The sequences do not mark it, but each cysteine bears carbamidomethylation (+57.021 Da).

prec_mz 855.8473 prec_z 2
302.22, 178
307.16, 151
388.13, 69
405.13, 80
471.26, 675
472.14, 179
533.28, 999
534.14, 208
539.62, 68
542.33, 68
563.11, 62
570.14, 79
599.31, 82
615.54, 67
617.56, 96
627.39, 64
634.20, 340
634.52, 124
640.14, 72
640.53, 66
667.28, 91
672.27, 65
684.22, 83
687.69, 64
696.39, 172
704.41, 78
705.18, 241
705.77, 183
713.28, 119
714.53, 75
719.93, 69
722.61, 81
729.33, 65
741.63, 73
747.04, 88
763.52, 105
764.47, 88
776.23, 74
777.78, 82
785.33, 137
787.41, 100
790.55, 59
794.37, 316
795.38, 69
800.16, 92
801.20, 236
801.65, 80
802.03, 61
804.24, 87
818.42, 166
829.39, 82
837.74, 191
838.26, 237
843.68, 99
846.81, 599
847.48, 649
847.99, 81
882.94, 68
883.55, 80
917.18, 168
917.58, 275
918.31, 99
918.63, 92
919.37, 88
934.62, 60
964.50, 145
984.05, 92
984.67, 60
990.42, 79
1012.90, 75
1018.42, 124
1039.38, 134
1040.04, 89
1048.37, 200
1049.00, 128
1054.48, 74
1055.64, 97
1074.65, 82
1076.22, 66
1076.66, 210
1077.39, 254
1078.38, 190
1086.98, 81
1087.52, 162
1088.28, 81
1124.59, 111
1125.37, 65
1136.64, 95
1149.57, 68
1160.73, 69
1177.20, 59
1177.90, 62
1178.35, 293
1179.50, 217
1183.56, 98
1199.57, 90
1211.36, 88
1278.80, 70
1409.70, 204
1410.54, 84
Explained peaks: 307.16: y2; 533.28: y4; 634.20: y5; 794.37: y6; 964.50: y8; 1124.59: y9; 1211.36: y10; 1409.70: y12; 785.33: y13^2; 302.22: b2; 804.24: b7; 917.58: b8; 1077.39: b9; 1178.35: b10; 729.33: b6-H2O; 846.81: parent-H2O^2; 534.14: y4+i; 795.38: y6+i; 1078.38: b9+i; 1179.50: b10+i; 1410.54: y12+i
Peptide call: [Formyl]-ICPTSCGLCTPECK
Estimated confidence: strong
Molecular formula: C67H111N19O25S4
Monoisotopic mass: 1709.6881 Da
Share of listed intensity explained: 36%
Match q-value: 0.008
From protein: ShKT domain-containing protein (AB1Y20_021175, A0AB34JKS4)
Residues: 88-101
Stretches of unproven order: P3-T4, P11-E12, C13-K14

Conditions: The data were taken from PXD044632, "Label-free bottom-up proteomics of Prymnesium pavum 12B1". Organism: Prymnesium parvum. Peptides were produced with trypsin as the protease. MS/MS on Orbitrap Fusion, fragmentation by CID. Fragments were measured at unit resolution, so match them within 0.5 m/z.